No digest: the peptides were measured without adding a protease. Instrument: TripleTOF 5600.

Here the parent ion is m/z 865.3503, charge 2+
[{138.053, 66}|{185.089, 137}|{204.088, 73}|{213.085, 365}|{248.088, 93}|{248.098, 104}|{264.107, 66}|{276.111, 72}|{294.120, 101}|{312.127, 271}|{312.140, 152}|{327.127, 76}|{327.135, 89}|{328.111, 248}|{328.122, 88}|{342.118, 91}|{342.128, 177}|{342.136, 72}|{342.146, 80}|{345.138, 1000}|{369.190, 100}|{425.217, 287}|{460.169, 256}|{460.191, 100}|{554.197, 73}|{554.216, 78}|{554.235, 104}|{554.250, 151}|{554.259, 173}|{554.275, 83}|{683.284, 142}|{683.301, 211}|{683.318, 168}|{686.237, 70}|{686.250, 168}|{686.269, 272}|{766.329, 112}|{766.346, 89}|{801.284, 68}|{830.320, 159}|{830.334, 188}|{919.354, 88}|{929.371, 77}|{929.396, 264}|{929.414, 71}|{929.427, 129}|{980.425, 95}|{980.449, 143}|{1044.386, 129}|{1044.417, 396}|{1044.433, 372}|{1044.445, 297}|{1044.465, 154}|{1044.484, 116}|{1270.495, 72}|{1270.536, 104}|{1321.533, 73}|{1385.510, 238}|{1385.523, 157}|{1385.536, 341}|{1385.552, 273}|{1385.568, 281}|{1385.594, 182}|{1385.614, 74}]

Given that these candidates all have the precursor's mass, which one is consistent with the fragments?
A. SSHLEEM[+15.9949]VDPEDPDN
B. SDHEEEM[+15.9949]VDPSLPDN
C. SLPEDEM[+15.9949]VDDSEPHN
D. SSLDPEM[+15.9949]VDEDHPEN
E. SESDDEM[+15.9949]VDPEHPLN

The peptide is SSHLEEM[+15.9949]VDPEDPDN (A). Match counts for b and y ions: 14 for A, 3 for B, 0 for C, 1 for D and 0 for E.

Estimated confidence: near certain, 99%
Explained peaks: 248.09 (y2); 345.14 (y3); 460.17 (y4); 686.27 (y6); 801.28 (y7); 312.13 (b3); 425.22 (b4); 554.26 (b5); 683.30 (b6); 830.33 (b7); 929.40 (b8); 1044.43 (b9); 1270.54 (b11); 1385.55 (b12); 327.13 (y3-H2O); 328.11 (y3-NH3); 294.12 (b3-H2O); 342.13 (int(DPE))